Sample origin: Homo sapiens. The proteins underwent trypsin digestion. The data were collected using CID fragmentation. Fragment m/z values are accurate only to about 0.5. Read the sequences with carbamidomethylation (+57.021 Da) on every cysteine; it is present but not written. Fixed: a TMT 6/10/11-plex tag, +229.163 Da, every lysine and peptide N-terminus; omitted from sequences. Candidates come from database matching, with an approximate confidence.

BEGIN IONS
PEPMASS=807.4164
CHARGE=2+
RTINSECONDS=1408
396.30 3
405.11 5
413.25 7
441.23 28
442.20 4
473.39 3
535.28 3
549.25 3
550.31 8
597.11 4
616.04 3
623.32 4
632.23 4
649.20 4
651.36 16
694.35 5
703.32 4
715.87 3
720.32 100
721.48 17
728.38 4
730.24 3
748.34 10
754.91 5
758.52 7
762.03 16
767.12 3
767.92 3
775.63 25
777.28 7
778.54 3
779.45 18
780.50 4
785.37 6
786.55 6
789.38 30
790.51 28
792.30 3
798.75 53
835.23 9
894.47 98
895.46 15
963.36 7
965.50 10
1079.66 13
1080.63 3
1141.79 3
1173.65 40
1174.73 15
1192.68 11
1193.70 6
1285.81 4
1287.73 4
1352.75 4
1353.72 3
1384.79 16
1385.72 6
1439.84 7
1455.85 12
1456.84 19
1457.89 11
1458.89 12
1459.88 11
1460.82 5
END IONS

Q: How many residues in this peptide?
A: Its length is 12 residues.

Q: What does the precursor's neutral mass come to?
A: 1612.818 Da, obtained as 2 × (m/z − 1.00728).

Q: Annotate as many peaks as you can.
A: 535.28 (y4); 649.20 (y5); 720.32 (y6); 835.23 (y7); 963.36 (y8); 1173.65 (y10); 1287.73 (y11); 441.23 (b2); 651.36 (b4); 779.45 (b5); 894.47 (b6); 965.50 (b7); 1079.66 (b8); 1192.68 (b9); 1352.75 (b10); 1439.84 (b11); 405.11 (y3-NH3); 632.23 (y5-NH3); 703.32 (y6-NH3); 413.25 (a2); 623.32 (a4); 798.75 (p-H2O^2); 442.20 (b2+i); 721.48 (y6+i); 780.50 (b5+i); 895.46 (b6+i); 1080.63 (b8+i); 1174.73 (y10+i); 1193.70 (b9+i); 1353.72 (b10+i)

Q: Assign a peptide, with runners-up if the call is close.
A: {"PNPLQDANLCSR": "very strong, 99%"}

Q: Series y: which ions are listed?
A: y4, y5, y6, y7, y8, y10 and y11.

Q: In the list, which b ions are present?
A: b2, b4, b5, b6, b7, b8, b9, b10 and b11.

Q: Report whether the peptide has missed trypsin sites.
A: None present.